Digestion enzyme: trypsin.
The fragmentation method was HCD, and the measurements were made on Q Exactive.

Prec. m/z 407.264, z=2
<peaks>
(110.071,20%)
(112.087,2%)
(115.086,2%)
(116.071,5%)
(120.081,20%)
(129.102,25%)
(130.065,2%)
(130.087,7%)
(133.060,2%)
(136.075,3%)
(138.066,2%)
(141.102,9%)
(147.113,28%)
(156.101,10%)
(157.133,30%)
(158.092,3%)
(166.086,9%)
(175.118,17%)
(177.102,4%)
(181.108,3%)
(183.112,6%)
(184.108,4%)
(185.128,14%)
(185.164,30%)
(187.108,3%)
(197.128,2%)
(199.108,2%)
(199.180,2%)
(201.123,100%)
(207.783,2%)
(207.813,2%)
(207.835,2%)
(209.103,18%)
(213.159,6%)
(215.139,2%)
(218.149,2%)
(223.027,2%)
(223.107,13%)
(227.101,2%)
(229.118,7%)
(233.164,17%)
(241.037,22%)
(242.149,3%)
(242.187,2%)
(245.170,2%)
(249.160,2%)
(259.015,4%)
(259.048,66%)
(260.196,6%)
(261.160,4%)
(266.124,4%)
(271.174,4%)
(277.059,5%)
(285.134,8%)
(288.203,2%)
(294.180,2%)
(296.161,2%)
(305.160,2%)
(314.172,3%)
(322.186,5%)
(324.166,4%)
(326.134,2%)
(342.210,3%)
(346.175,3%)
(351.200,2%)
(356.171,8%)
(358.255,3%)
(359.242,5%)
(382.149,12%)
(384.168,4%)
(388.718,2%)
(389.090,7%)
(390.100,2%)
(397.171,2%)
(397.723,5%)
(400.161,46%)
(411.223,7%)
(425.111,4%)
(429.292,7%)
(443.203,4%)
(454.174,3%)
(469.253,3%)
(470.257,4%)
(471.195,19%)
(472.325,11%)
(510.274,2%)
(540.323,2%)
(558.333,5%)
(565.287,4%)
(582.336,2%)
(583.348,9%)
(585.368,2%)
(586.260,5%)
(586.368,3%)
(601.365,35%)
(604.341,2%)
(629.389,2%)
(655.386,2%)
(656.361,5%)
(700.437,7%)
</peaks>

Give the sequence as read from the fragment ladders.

The precursor ion (m/z 407.264, charge 2+) has a neutral mass of 812.513 Da.

Here is the y series, read from the C-terminus and starting from water plus a proton (19.018):
y1 175.118: +156.100 = R
y2 288.203: +113.085 = L/I
y3 359.242: +71.039 = A
y4 472.325: +113.083 = L/I
y5 601.365: +129.040 = E
y6 700.437: +99.072 = V
Gap between the last y ion and the whole peptide (MH+): 113.08 = L/I

This spectrum was matched to LVEIALR, which has a computed mass of 812.512 Da. The steps do not tell L from I, so the letters chosen there are not shown by the ladders.

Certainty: confident, 99%
Matched peaks:
y5+ 601.365
a2+ 185.164
y1+ 175.118
y4+ 472.325
y6+ 700.437
b2+ 213.159
y3+ 359.242
y2-NH3+ 271.174
y1-NH3+ 158.092
y3-NH3+ 342.210
y2+ 288.203
R-NH3 immonium 112.087